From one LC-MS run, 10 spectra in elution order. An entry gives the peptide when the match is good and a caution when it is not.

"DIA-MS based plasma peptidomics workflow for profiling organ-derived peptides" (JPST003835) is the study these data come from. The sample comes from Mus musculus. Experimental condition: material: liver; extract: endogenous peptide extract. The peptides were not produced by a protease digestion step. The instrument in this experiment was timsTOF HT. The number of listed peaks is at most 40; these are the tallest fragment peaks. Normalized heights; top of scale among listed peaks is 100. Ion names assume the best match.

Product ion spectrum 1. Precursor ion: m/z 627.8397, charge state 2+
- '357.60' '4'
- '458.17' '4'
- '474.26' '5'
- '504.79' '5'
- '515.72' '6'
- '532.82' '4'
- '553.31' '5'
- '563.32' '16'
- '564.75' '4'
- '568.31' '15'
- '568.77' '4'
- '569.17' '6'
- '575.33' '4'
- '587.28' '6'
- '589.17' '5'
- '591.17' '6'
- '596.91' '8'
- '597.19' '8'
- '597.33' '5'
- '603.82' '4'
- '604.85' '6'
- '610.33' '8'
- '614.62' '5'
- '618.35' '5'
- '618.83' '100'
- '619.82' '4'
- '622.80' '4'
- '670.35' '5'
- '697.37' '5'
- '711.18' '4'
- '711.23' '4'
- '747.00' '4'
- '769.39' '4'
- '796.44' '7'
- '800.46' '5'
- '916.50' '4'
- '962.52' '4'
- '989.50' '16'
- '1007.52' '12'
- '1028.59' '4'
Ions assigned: 474.26 is y5; 1028.59 is y10; 563.32 is y11 2+; 553.31 is b5; 618.83 is precursor-H2O 2+
Sequence: EPLRGDLPSALS
Match probability: 0.40
Other candidates: none

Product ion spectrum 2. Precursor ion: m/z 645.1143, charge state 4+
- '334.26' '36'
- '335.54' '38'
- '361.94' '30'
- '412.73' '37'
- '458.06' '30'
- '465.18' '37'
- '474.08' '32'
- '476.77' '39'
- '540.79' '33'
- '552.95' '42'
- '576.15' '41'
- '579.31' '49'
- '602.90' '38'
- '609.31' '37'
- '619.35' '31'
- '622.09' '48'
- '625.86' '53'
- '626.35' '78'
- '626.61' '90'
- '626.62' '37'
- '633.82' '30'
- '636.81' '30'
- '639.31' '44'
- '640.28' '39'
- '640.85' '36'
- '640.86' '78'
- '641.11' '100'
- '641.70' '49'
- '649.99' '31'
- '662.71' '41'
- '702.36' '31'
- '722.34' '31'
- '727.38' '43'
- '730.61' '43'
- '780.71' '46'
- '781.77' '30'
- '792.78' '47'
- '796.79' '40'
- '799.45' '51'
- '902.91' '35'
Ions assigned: none made
Sequence: unknown

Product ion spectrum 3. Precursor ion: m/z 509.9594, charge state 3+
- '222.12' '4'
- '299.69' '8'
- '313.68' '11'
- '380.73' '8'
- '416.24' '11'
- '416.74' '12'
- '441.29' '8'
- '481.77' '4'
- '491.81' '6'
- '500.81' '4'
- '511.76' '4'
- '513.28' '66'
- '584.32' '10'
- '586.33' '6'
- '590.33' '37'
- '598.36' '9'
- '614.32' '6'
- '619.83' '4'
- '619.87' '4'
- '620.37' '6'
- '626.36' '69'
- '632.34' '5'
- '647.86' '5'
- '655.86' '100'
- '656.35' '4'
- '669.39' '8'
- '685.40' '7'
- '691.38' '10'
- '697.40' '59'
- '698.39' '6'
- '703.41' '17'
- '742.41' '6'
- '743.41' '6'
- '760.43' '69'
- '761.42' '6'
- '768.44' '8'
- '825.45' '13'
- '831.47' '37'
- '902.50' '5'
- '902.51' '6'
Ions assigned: 590.33 is y5; 703.41 is y6; 626.36 is y12 2+; 513.28 is b4; 584.32 is b5; 825.45 is b8; 685.40 is y6-H2O
Sequence: YIHVAAAVLRIQSS
Match probability: 0.90
Other candidates: none
Chemical formula: C69H114N20O19; Precursor error: -0.4 ppm; Backbone bonds with an ion: 5 of 13

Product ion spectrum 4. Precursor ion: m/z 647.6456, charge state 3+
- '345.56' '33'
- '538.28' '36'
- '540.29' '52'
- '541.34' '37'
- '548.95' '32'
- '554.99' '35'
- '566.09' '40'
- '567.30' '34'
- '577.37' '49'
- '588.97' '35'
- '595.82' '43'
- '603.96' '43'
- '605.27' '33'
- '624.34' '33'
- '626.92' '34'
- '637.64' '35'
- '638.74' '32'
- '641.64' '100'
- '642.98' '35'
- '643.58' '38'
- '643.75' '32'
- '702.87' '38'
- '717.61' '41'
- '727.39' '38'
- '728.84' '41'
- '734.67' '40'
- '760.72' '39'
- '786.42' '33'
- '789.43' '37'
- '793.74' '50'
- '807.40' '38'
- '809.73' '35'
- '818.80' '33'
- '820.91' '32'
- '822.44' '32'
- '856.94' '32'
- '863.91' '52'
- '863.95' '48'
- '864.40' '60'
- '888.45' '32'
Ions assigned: none made
Sequence: no confident match

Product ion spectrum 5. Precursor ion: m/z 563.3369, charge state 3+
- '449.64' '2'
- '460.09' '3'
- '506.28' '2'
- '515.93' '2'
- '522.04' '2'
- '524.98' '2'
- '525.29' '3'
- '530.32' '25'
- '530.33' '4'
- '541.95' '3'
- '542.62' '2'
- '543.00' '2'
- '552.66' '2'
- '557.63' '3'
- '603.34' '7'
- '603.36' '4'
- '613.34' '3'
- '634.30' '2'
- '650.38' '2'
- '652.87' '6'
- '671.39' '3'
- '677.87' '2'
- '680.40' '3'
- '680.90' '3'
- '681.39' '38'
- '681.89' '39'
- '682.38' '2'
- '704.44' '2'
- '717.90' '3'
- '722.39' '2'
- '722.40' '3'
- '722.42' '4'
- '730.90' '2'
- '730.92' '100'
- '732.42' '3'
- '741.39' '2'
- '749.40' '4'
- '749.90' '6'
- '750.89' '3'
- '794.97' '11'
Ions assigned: none made
Sequence: unknown

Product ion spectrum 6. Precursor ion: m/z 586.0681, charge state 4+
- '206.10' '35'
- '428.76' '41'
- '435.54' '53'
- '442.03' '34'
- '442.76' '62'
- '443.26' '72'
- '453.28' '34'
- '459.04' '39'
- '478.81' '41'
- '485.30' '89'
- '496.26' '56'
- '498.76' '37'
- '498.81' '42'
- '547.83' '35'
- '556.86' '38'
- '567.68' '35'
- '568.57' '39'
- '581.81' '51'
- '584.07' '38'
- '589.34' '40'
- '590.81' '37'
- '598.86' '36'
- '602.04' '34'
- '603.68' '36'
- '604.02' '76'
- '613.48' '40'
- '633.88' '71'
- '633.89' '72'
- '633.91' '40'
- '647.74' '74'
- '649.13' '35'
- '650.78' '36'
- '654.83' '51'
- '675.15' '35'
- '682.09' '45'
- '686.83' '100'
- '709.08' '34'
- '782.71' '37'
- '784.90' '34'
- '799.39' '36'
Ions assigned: none made
Sequence: no confident match

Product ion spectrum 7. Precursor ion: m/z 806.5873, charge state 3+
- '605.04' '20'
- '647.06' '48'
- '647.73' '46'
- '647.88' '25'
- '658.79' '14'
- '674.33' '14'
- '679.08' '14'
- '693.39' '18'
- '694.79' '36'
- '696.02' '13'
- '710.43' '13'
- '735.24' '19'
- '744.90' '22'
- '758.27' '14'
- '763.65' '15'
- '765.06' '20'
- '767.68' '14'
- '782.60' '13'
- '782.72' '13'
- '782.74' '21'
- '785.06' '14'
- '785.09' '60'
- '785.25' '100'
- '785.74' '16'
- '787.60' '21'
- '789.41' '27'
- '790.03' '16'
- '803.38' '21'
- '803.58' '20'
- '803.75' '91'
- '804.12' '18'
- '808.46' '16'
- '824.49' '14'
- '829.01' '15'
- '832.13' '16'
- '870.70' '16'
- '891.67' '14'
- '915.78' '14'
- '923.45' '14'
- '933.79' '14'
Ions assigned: none made
Sequence: no peptide assigned

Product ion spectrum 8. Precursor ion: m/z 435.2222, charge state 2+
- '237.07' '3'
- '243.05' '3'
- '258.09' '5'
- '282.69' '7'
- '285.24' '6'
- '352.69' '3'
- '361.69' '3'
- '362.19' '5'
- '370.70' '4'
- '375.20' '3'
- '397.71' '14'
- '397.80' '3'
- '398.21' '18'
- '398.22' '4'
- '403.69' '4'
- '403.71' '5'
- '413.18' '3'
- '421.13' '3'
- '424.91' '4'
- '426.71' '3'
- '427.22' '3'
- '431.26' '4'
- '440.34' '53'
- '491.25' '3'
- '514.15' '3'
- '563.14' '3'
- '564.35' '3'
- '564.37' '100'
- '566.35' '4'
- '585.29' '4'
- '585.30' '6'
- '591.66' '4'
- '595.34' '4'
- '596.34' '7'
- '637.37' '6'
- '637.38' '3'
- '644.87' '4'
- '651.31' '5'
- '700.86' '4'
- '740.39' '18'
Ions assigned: none made
Sequence: unknown

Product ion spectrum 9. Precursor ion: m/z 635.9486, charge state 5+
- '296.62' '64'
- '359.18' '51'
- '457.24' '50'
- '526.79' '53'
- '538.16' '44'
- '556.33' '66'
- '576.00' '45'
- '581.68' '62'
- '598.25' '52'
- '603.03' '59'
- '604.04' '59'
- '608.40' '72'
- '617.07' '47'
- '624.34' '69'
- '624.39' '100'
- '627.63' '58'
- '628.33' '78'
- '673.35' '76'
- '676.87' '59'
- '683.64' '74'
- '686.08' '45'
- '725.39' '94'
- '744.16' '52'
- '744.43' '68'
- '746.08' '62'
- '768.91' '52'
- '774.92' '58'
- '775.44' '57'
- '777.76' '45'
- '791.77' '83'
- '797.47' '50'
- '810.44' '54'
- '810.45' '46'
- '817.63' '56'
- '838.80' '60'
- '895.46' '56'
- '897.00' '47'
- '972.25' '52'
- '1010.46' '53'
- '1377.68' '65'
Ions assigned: none made
Sequence: no reliable match

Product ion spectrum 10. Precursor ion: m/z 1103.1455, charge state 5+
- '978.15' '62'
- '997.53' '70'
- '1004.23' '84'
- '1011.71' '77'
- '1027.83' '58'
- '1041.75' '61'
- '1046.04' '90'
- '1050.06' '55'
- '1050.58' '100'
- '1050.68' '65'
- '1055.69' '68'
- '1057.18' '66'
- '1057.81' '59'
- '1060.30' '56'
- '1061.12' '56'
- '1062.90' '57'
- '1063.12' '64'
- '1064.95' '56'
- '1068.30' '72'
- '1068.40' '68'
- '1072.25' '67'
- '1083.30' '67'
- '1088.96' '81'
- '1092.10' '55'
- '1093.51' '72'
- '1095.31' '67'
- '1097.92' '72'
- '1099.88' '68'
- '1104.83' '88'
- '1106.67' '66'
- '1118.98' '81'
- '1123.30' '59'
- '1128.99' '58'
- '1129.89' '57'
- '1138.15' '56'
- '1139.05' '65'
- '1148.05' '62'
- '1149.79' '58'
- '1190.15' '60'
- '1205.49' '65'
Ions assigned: none made
Sequence: unassigned